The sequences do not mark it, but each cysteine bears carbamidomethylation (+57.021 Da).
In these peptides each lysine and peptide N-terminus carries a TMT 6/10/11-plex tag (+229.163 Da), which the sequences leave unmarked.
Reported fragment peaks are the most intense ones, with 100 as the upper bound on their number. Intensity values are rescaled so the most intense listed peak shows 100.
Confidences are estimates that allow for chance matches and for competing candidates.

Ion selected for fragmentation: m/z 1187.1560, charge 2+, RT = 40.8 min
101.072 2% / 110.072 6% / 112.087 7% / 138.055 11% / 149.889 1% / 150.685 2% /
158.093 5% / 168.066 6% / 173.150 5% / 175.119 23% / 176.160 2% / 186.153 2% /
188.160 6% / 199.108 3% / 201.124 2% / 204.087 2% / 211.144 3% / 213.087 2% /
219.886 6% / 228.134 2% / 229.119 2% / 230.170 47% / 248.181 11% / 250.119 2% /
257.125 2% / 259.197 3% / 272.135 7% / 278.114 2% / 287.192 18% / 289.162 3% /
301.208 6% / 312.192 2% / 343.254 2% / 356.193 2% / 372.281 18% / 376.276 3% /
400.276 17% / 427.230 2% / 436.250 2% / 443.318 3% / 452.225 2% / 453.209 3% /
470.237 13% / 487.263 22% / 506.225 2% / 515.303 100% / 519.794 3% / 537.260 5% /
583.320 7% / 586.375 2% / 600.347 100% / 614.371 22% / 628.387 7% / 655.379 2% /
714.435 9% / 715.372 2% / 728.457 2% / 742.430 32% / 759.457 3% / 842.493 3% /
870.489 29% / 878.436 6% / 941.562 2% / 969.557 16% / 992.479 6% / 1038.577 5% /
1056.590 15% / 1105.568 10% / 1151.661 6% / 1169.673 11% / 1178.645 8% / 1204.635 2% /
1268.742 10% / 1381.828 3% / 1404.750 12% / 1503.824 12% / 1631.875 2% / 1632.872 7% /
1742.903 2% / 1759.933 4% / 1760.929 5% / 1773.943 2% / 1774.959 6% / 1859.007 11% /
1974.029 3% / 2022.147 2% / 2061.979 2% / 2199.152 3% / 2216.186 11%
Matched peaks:
* 175.12 = y1 +R
* 289.16 = y2 +N
* 487.26 = y4 +PT
* 600.35 = y5 +L
* 715.37 = y6 +D
* 878.44 = y7 +Y
* 992.48 = y8 +N
* 1105.57 = y9 +I
* 1204.64 = y10 +V
* 1404.75 = y12 +SL
* 1503.82 = y13 +V
* 1631.88 = y14 +Q
* 1759.93 = y15 +Q
* 1859.01 = y16 +V
* 1974.03 = y17 +D
* 287.19 = b1 +G
* 400.28 = b2 +I
* 515.30 = b3 +D
* 614.37 = b4 +V
* 742.43 = b5 +Q
* 870.49 = b6 +Q
* 969.56 = b7 +V
* 1056.59 = b8 +S
* 1169.67 = b9 +L
* 1268.74 = b10 +V
* 1381.83 = b11 +I
* 158.09 = y1-NH3
* 272.14 = y2-NH3
* 470.24 = y4-NH3
* 583.32 = y5-NH3
* 1742.90 = y15-NH3
* 1038.58 = b8-H2O
* 1151.66 = b9-H2O
* 259.20 = a1
* 372.28 = a2
* 586.38 = a4
* 714.44 = a5
* 842.49 = a6
* 941.56 = a7
* 1178.65 = precursor-NH3++
* 199.11 = int(PT)
* 201.12 = int(SL)
* 211.14 = int(LP)
* 228.13 = int(VQ)
* 229.12 = int(ID)
* 250.12 = int(NY-CO)
* 257.13 = int(QQ)
* 278.11 = int(NY)
* 312.19 = int(LPT)
* 356.19 = int(VQQ)
* 506.23 = int(INYD)
* 101.07 = immonium Q
* 112.09 = immonium R-NH3
* 230.17 = cleaved tag
* 1760.93 = y15 M+1
Match: GIDVQQVSLVINYDLPTNR
Posterior probability: 0.99
Not ruled out: none in contention
PTMs: only the fixed ones; Chemical formula: C102[13C]4H174N27[15N]O33; Error: +3.0 ppm; Explained intensity: 83%; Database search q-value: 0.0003; Measured neutral mass: 2372.297 Da; Residues the ladder does not order: P16-T17

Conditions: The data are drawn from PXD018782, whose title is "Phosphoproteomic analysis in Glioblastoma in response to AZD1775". The sample analysed here came from Homo sapiens. The sample was digested using trypsin. Which fragmentation method? HCD.